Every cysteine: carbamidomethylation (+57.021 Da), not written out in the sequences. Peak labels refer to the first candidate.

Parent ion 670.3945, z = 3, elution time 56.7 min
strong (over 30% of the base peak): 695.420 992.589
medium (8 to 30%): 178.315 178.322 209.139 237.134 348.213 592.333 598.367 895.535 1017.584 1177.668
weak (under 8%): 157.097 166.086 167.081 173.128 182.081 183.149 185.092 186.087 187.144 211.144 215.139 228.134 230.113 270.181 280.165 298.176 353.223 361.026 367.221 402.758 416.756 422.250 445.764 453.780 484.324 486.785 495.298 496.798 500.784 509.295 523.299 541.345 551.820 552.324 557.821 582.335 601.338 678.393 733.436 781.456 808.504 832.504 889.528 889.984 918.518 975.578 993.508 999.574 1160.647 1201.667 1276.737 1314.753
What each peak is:
157.10,internal VG
167.08,internal PS-H2O
183.15,internal PI-CO
185.09,internal PS
186.09,internal GQ
209.14,a(2)
211.14,internal PI
237.13,b(2)
270.18,internal IVG
280.17,internal PSI-H2O
298.18,internal PSI
348.21,y(7)²⁺
367.22,b(7)²⁺
416.76,b(8)²⁺
422.25,b(4)
484.32,y(4)
496.80,y(10)²⁺
500.78,b(10)-NH3²⁺
509.30,b(10)²⁺
523.30,b(5)
541.35,y(5)
551.82,y(11)-H2O²⁺
552.32,y(11)-H2O²⁺ M+1
557.82,b(11)²⁺
592.33,b(12)-H2O²⁺
598.37,y(6)
601.34,b(12)²⁺
678.39,y(7)-NH3
695.42,y(7)
733.44,b(7)
808.50,y(8)
832.50,b(8)
889.53,b(9)
895.54,y(9)
992.59,y(10)
999.57,b(10)-H2O
1017.58,b(10)
1160.65,y(12)-NH3
1177.67,y(12)
1201.67,b(12)
1276.74,y(13)
1314.75,b(13)
Proposed peptide: HVGKTPIVGQPSIPGGPVRL - very strong, 99%
Mods: none
Molecular formula: C91H153N27O24
Mass error: +1.7 ppm
Explained intensity: 80%
Bonds covered: 13 of 19
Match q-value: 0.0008
Protein: Alpha-2-HS-glycoprotein (AHSG, P12763)
Position in protein: 330-349
Organism: Bos taurus
Order not fixed by the main ion series: H1-V2, G3-K4, P6-I7, P17-L20

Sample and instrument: The sample is from Homo sapiens. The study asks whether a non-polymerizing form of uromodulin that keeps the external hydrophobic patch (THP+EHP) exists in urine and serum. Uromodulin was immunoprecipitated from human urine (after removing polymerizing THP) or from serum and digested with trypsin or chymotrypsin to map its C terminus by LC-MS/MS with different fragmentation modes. Sample details: method: Orbitrap Fusion Lumos, chymotrypsin digest, EThcD. Enzyme: chymotrypsin. Fragmentation: HCD.